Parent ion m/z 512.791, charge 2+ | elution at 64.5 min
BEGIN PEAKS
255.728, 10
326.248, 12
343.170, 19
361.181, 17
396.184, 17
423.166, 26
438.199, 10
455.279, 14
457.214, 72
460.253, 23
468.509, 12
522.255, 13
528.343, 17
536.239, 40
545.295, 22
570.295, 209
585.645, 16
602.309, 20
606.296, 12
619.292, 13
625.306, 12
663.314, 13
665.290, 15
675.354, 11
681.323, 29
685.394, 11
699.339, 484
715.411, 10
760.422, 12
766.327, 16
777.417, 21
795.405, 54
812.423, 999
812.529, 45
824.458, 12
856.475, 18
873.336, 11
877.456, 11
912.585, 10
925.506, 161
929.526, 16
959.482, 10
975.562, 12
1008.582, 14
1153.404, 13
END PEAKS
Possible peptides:
1) VILEID[Dehydrated]NAR (90%)
Mods: dehydration on D6 | Chemical formula: C45H77N13O14 | Theoretical neutral mass: 1023.5713 Da | Matched intensity: 76% | Bond coverage: 5 of 8 | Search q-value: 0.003 | Measured neutral mass: 1023.567 Da | Residues whose order the peaks leave open: D6-R9
Peaks accounted for: 457.214 = y4, 570.295 = y5, 699.339 = y6, 812.423 = y7, 925.506 = y8, 343.170 = y3-NH3, 681.323 = y6-H2O, 396.184 = internal ID[Dehydrated]NA

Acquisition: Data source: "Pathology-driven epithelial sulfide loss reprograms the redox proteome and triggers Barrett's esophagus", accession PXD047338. Material from Homo sapiens was analysed. Recorded for this sample: material: esophageal biopsy. Enzyme: trypsin. What were the spectra measured on? timsTOF Pro 2.